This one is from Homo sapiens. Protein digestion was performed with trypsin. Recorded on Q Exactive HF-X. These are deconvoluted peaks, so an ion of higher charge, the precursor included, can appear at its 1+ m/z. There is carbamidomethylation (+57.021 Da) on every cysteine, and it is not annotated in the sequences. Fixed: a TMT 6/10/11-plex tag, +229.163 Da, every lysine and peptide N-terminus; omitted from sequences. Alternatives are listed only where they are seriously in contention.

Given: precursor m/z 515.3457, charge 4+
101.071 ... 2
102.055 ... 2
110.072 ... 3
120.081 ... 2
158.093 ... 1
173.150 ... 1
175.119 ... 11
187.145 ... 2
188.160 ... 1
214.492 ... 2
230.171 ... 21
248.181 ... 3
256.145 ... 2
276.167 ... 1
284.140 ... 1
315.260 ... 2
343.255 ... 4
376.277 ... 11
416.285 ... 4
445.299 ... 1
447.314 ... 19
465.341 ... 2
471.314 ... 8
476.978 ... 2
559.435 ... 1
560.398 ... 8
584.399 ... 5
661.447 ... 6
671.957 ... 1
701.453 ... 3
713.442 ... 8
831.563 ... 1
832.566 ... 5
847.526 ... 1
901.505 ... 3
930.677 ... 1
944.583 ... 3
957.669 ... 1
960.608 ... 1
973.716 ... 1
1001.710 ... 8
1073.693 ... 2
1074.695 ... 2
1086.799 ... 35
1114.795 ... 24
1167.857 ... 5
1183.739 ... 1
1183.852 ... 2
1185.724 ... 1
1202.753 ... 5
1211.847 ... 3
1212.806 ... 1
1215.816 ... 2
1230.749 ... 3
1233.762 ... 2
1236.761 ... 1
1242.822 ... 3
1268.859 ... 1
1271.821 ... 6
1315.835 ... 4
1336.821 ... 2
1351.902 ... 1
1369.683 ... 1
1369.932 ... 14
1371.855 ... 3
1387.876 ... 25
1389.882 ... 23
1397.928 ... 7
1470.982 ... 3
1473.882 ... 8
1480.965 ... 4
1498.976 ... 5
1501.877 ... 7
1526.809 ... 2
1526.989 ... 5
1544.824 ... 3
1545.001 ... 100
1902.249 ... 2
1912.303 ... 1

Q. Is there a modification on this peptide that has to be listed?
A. No.

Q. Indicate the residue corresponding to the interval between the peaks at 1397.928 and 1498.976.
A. For a gap of 101.048, the match is threonine (T), with residue mass 101.048.

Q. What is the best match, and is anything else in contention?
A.
#1 KKGLPWTLAK - secure, 99%

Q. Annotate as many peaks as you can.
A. 230.171 -> intact tag | 376.277 -> y1 | 447.314 -> y2 | 559.435 -> a1 | 560.398 -> y3 | 661.447 -> y4 | 847.526 -> y5 | 944.583 -> y6 | 973.716 -> a3 | 1001.710 -> b3 | 1086.799 -> a4 | 1114.795 -> b4 | 1183.852 -> a5 | 1211.847 -> b5 | 1369.932 -> a6 | 1397.928 -> b6 | 1470.982 -> a7 | 1480.965 -> b7-H2O | 1498.976 -> b7

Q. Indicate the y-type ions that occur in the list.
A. y1, y2, y3, y4, y5 and y6.

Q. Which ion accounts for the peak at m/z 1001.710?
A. m/z 1001.710 represents b3, namely the first 3 residues (KKG), charge 1+.